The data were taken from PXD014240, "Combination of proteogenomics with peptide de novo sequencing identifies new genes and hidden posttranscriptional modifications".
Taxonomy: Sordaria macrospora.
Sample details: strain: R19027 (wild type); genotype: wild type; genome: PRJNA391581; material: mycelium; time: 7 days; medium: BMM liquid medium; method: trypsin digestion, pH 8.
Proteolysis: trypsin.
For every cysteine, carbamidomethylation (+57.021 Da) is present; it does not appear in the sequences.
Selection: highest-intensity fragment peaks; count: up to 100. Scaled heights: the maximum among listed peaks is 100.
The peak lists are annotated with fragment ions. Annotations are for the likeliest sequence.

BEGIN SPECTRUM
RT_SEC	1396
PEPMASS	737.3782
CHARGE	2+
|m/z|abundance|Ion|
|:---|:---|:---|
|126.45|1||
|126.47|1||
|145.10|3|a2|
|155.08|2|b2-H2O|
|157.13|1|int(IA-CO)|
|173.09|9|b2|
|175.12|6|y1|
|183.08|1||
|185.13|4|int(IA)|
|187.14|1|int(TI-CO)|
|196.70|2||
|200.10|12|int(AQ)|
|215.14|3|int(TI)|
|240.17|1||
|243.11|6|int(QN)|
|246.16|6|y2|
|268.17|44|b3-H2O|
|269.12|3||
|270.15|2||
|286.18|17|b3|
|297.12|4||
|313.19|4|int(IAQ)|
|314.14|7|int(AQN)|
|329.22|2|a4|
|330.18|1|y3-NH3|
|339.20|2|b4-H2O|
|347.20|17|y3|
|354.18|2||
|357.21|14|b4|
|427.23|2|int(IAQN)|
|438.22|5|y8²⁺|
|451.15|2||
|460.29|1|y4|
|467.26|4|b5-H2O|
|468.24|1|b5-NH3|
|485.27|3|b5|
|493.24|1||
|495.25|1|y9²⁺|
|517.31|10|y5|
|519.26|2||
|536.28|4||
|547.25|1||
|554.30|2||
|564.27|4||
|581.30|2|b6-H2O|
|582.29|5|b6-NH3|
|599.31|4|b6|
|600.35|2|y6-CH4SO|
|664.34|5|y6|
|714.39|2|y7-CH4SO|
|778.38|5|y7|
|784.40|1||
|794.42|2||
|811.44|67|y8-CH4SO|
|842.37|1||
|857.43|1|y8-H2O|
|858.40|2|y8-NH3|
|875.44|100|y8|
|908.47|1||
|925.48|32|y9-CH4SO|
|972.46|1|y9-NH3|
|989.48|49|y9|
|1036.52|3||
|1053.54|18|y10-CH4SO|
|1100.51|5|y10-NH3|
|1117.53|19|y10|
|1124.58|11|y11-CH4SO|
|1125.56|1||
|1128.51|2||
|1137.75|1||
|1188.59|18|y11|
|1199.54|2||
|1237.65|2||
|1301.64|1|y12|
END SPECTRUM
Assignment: ATIAQNPNM(ox)GITAR
Probability: 99%
Mods: oxidation on M9
Theoretical neutral mass: 1472.7406 Da
Precursor mass error: +0.9 ppm
Intensity explained: 92%
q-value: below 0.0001
Precursor neutral mass: 1472.742 Da
Order not shown by the fragments: A1-T2